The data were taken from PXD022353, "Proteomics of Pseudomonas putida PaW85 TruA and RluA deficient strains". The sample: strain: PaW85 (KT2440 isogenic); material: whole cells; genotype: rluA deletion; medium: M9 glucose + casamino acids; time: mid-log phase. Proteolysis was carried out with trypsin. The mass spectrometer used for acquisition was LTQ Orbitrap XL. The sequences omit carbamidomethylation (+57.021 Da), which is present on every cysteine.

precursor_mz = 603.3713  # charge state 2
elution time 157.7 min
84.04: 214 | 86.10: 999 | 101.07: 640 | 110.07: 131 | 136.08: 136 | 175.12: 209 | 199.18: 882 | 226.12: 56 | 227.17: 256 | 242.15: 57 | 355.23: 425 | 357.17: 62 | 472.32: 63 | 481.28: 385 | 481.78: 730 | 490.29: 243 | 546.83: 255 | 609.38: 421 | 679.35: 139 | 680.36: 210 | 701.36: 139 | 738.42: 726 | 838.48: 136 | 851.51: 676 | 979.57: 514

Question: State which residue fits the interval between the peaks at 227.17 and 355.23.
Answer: A gap of 128.06 fits glutamine (Q), residue mass 128.06.

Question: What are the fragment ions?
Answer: 175.12 = y1, 472.32 = y4, 609.38 = y5, 738.42 = y6, 851.51 = y7, 979.57 = y8, 490.29 = y8++, 546.83 = y9++, 227.17 = b2, 355.23 = b3, 481.28 = y8-H2O++, 481.78 = y8-NH3++, 199.18 = a2, 242.15 = internal-LQ, 84.04 = imm E-H2O, 86.10 = imm L/I, 101.07 = imm Q, 110.07 = imm H

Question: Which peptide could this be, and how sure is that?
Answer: LLQIEHLLAR (confidence 99%)

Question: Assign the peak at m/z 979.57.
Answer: The ion y8 gives the peak at m/z 979.57; it corresponds to the last 8 residues (QIEHLLAR), charge 1+.

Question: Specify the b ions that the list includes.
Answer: b2 and b3.

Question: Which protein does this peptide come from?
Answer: Mannose/glucose ABC transporter-ATP binding subunit (gtsD, Q88P35), residues 122 to 131.

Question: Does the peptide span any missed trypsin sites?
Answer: None were missed.